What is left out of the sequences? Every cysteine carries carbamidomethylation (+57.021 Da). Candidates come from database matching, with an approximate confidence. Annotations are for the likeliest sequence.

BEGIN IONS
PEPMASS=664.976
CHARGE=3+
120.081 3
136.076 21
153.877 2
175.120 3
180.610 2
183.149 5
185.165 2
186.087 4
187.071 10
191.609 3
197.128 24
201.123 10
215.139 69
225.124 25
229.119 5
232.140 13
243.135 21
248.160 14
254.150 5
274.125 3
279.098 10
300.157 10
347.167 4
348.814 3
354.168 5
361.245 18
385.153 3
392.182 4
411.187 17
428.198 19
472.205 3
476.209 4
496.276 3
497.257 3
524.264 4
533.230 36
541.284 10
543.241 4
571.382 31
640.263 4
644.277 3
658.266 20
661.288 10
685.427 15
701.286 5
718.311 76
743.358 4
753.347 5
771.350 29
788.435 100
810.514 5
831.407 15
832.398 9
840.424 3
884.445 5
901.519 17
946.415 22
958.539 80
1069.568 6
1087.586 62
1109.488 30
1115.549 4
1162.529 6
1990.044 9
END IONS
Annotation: 175.120: y1, 232.140: y2, 347.167: y3, 476.209: y4, 533.230: y5, 661.288: y6, 718.311: y7, 831.407: y8, 946.415: y9, 1109.488: y10, 229.119: b2, 300.157: b3, 472.205: b5, 658.266: b7, 771.350: b8, 884.445: b9, 1162.529: b11, 701.286: y7-NH3, 640.263: b7-H2O, 753.347: b8-H2O, 201.123: a2, 743.358: a8, 392.182: IYD internal, 136.076: immonium Y
Top hit: LDAGN(+0.98)GEIIYDIGQGEDGR
How sure: 0.98
Mods: deamidation on N5
Formula: C83H129N23O34
Calculated mass: 1991.9072 Da
Intensity explained: 35%
Backbone bonds with an ion: 15 of 18
Protein match: GTP-binding protein 1 (LOC113504522, A0A7E5WPH0)
Residues: 55-73
Protein's organism: Trichoplusia ni
Neutral mass: 1991.906 Da

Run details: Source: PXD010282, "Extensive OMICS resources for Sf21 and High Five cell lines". Species in the dataset: Spodoptera frugiperda and Trichoplusia ni. The sample: strain: High Five; material: cells; extract: tryptic peptides, high pH reversed-phase prefractionated; method: MaxQuant Andromeda peak list, HCD FTMS. The proteins were cleaved with trypsin. These are deconvoluted peaks, so an ion of higher charge, the precursor included, can appear at its 1+ m/z.